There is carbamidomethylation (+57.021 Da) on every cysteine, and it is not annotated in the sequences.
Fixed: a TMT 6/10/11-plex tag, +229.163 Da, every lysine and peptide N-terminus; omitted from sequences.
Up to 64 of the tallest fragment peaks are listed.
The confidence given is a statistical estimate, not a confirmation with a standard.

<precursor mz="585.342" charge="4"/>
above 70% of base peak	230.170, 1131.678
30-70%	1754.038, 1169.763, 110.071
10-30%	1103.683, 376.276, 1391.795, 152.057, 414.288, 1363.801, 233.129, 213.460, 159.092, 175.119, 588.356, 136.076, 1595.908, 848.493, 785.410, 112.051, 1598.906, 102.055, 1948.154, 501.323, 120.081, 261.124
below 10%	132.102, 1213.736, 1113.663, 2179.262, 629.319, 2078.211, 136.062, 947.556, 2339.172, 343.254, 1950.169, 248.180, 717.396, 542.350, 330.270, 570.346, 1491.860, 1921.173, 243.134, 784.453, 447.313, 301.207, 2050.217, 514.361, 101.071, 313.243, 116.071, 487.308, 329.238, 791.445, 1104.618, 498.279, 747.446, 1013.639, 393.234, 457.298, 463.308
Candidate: ALSSEGKPYVTKEEL
Assignment confidence: very strong
Other contenders: none found
Matched intensity: 44% | Cleavages seen: 11 of 14 | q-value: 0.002 | Protein match: Spectrin alpha chain, non-erythrocytic 1 (SPTAN1, Q13813) | Protein positions: 2415-2429 | Precursor neutral mass: 2337.339 Da | Cleavage: one end was not made by the enzyme
Peak annotations:
102.06 immonium E
132.10 y1
136.08 immonium Y
230.17 whole tag
243.13 y2-18
301.21 b1
414.29 b2
501.32 b3
570.35 b4-18
588.36 b4
717.40 b5
747.45 y4
848.49 y5
947.56 y6
1103.68 a7
1113.66 b7-18
1131.68 b7
1363.80 a9
1391.80 b9
2050.22 a13
2078.21 b13

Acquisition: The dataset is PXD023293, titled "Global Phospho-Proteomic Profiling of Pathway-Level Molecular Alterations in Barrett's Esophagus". Origin (species): Homo sapiens. Experimental condition: material: esophageal biopsy; multiplexed: Barrett's esophagus, paired adjacent normal and non-Barrett's control biopsies. Digestion: trypsin. MS used: Q Exactive HF-X. The software merged each recognised isotope cluster into one peak at charge 1.